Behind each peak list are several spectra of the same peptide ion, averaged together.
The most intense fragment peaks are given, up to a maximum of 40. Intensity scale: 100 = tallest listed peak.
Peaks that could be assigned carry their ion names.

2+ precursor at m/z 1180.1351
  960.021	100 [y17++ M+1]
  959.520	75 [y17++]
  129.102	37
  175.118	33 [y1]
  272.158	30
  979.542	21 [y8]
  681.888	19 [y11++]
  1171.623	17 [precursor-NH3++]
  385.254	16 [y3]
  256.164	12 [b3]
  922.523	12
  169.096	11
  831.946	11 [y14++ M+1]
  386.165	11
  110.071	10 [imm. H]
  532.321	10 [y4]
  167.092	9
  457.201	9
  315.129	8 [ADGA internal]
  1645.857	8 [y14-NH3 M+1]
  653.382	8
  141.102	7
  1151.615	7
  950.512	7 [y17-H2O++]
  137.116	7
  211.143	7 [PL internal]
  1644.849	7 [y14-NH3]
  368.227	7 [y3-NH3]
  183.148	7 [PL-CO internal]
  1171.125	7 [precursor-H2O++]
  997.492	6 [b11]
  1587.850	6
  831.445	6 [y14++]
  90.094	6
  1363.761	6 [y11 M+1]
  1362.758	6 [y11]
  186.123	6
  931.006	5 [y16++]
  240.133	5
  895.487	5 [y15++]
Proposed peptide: AAIADGAKPSDLNRPGH[Carbamidomethyl]VFPLR (0.90)
Elemental formula: C104H167N33O30
Calculated monoisotopic mass: 2358.2557 Da
Matched intensity: 71%
Protein match: 3,4-dihydroxy-2-butanone 4-phosphate synthase (ribB, P0A7J0)

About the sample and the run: The specimen is from Escherichia coli. Ions fragmented via HCD.